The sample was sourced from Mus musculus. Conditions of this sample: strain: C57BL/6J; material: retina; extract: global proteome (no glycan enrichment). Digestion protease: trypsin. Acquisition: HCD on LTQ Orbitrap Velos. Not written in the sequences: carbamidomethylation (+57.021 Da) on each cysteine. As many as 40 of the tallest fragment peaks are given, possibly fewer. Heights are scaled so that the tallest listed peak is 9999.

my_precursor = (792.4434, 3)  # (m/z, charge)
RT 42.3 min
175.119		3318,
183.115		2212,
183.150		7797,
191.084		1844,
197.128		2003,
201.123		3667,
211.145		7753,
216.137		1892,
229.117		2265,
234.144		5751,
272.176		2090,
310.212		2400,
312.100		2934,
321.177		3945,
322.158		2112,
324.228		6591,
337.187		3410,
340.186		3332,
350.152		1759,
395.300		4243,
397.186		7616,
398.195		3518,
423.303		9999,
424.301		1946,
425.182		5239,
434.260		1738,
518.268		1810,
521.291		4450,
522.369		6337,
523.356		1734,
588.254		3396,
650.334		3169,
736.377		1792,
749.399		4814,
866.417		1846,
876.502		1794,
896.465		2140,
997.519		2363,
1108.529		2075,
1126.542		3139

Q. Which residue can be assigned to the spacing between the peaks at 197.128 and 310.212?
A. Spacing 113.084 -> leucine or isoleucine (L/I), residue mass 113.084.

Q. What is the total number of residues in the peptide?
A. Residue count: 22.

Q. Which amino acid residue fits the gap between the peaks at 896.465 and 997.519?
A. The two peaks differ by 101.054; this matches threonine (T), residue mass 101.048.

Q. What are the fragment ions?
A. y_2 +SK (234.14); y_3 +S (321.18); y_4 +L (434.26); y_5 +S (521.29); y_6 +E (650.33); y_7 +V (749.40); y_8 +F (896.47); y_9 +T (997.52); b_2 +VP (197.13); b_3 +L (310.21); b_5 +LV (522.37); y_2-H2O (216.14); PLL internal (324.23); PLE internal (340.19)

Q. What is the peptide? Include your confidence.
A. VPLLVPGLSYPLETFVESLSSK
Certainty: 99%
Other contenders: none found